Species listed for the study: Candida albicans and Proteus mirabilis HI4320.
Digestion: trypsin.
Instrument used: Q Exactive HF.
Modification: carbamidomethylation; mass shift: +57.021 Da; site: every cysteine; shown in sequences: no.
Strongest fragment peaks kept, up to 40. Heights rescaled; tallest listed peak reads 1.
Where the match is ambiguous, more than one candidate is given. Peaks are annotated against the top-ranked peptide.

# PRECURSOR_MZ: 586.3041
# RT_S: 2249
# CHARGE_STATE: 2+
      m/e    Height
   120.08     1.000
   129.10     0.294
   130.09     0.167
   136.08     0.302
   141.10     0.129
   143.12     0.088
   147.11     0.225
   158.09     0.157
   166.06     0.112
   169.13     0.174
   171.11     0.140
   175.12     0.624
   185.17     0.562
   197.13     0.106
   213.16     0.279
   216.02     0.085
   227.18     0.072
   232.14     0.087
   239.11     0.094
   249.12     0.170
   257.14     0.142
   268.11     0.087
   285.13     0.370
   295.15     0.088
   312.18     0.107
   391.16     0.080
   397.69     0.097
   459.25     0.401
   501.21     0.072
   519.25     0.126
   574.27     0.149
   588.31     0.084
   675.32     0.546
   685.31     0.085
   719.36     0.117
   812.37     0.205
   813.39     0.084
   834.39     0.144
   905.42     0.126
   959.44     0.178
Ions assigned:
* 175.12 = y1 +R
* 312.18 = y2 +H
* 459.25 = y3 +F
* 574.27 = y4 +D
* 675.32 = y5 +T
* 812.37 = y6 +H
* 959.44 = y7 +F
* 213.16 = b2 +VL
* 158.09 = y1-NH3
* 295.15 = y2-NH3
* 397.69 = y6-H2O²⁺
* 185.17 = a2
* 239.11 = int(HT)
* 257.14 = int(FH-CO)
* 285.13 = int(FH)
* 501.21 = int(FHTD)
* 120.08 = Imm-F
Call: VLFHTDFHR 99%
Modified residues: none
Monoisotopic mass: 1170.5934 Da
Matched intensity: 62%
Bond coverage: 7 of 8
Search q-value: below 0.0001
Source protein: Adenylate cyclase-like protein (PMI2360, B4EW48)
Residues whose order the peaks leave open: V1-L2